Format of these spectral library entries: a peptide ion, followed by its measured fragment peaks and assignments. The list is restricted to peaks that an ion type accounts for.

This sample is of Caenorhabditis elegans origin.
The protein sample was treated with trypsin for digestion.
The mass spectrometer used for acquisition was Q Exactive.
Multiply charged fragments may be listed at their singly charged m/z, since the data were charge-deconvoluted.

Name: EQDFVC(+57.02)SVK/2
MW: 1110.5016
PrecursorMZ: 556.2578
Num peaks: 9
147.1126 385 y1
240.0976 808 b2-H2O
333.2141 158 y3
355.1251 744 b3-H2O
476.2182 79 y4-NH3
493.2437 999 y4
592.3126 643 y5
739.3815 400 y6
854.4086 959 y7
Estimated confidence: near certain, 99%

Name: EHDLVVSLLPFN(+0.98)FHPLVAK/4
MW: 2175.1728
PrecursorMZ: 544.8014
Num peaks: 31
147.1123 112 y1
201.1230 107 y2-NH3
211.1436 80 internal-LP
217.1331 436 internal-PF-CO
218.1518 110 y2
245.1282 154 internal-PF
267.1082 103 b2
285.1327 53 internal-FH
317.2169 69 y3
360.1549 135 internal-PFN(+0.98)
364.1244 108 b3-H2O
381.6900 49 b7-H2O^2+
382.1353 184 b3
467.2242 46 a4
477.2027 107 b4-H2O
495.2177 269 b4
527.3542 431 y5
576.2771 101 b5-H2O
594.2849 420 b5
644.2814 166 internal-PFN(+0.98)FH
664.4119 83 y6
693.3545 136 b6
762.3757 366 b7-H2O
780.3900 232 b7
811.4811 214 y7
875.4585 167 b8-H2O
893.4699 125 b8
926.5069 620 y8
1073.5747 387 y9
1170.6279 999 y10
1283.7135 51 y11
Estimated confidence: near certain, 98%

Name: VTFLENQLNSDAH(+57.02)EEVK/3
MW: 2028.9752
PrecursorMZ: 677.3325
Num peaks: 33
147.1122 370 y1
173.1283 918 a2
183.1129 430 b2-H2O
201.1233 711 b2
221.1282 483 internal-TF-CO
233.1649 692 internal-FL-CO
243.1086 340 internal-NQ
243.1334 120 internal-LE
246.1803 304 y2
249.1236 291 internal-TF
261.1591 274 internal-FL
330.1812 626 b3-H2O
348.1903 85 b3
354.1417 160 internal-ENQ-H2O
356.1935 75 internal-NQL
372.1502 196 internal-ENQ
375.2225 69 y3
485.2341 127 internal-LENQ
504.2631 200 y4
543.2477 168 y9^2+
698.3506 130 y5
712.3321 110 y12-NH3^2+
720.8394 268 y12^2+
769.3810 249 y6
884.4149 113 y7
915.4404 230 y15^2+
971.4450 394 y8
1085.4840 999 y9
1198.5701 643 y10
1440.6638 95 y12
1551.6967 519 y13-H2O
1569.7080 552 y13
1682.7926 587 y14
Estimated confidence: very likely, 90%

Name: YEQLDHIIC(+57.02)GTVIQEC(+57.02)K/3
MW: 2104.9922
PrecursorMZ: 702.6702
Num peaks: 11
147.1127 441 y1
265.1177 999 a2
293.1122 240 b2
307.1437 233 y2
564.2419 247 y4
604.2829 219 y10^2+
677.3304 785 y5
786.3467 253 b6
899.4284 152 b7
934.4540 154 y8
1094.4996 316 y9
Estimated confidence: near certain, 99%